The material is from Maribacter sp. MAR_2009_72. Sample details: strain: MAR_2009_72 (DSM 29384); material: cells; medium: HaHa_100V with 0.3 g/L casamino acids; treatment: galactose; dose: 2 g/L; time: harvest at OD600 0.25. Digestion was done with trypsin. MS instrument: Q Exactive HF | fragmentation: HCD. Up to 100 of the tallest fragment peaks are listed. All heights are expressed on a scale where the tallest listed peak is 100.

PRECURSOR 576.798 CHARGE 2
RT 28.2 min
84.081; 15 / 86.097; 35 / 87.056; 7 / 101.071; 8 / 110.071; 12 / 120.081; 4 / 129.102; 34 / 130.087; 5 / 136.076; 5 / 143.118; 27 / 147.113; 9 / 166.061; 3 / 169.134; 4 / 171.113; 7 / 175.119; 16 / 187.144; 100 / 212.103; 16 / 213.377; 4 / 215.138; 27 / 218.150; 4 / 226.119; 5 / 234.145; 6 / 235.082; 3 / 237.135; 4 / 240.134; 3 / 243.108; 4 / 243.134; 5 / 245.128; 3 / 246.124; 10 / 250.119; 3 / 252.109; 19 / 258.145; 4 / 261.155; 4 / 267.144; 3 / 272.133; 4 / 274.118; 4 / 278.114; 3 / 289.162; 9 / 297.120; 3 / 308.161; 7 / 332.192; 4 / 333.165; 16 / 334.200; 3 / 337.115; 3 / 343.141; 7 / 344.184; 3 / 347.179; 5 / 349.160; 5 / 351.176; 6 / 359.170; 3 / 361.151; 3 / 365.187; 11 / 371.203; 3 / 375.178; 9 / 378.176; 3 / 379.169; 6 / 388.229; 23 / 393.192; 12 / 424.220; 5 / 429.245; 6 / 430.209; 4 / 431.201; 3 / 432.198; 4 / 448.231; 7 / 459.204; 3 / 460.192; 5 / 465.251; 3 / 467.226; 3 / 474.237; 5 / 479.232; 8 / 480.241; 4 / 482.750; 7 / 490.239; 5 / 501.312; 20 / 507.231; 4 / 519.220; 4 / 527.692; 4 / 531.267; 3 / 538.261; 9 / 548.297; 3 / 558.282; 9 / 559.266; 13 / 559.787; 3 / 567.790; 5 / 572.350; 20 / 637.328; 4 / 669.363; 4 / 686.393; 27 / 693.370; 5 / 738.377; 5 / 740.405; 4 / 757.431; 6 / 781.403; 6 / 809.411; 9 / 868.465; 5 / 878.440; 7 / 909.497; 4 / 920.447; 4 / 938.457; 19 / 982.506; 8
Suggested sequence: TLEATVNYNK - about even, 50%; or TIEATVNYNK - about even, 50%
Mass alone cannot separate the I and L versions.
Assignments under the best match:
| m/z | ion |
|---|---|
| 84.081 | K-NH3 immonium |
| 86.097 | L/I immonium |
| 87.056 | N immonium |
| 129.102 | y1-H2O |
| 130.087 | y1-NH3 |
| 136.076 | Y immonium |
| 147.113 | y1 |
| 187.144 | a2 |
| 215.138 | b2 |
| 261.155 | y2 |
| 344.184 | b3 |
| 424.220 | y3 |
| 538.261 | y4 |
| 567.790 | prec-H2O 2+ |
| 637.328 | y5 |
| 738.377 | y6 |
| 809.411 | y7 |
| 920.447 | y8-H2O |
| 938.457 | y8 |